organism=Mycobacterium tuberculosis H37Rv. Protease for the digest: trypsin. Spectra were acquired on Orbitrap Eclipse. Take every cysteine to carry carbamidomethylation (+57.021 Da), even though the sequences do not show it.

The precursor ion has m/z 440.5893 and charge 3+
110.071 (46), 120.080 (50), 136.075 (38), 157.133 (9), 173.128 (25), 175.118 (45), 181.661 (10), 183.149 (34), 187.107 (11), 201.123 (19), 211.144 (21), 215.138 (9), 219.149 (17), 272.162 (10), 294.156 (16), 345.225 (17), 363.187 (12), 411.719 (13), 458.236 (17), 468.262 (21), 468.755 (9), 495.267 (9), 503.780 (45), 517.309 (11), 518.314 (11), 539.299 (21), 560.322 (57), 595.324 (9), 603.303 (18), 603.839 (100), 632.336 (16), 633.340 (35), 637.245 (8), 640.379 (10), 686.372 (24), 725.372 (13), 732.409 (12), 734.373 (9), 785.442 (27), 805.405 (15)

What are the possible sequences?
ISLAIAHRPGER (prob. 99%)

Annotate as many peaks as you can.
110.071 = H immonium | 173.128 = a2 | 175.118 = y1 | 201.123 = b2 | 272.162 = internal-SLA | 411.719 = y7++ | 458.236 = y4 | 468.262 = y8++ | 495.267 = y9-NH3++ | 503.780 = y9++ | 560.322 = y10++ | 595.324 = y11-NH3++ | 603.839 = y11++ | 734.373 = y6-NH3 | 805.405 = y7-NH3

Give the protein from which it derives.
Protein RecA (recA, P9WHJ3), residues 415 to 426.

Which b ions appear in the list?
b2.

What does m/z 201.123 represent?
The signal at m/z 201.123 is annotated b2: the first 2 residues (IS), charge 1+.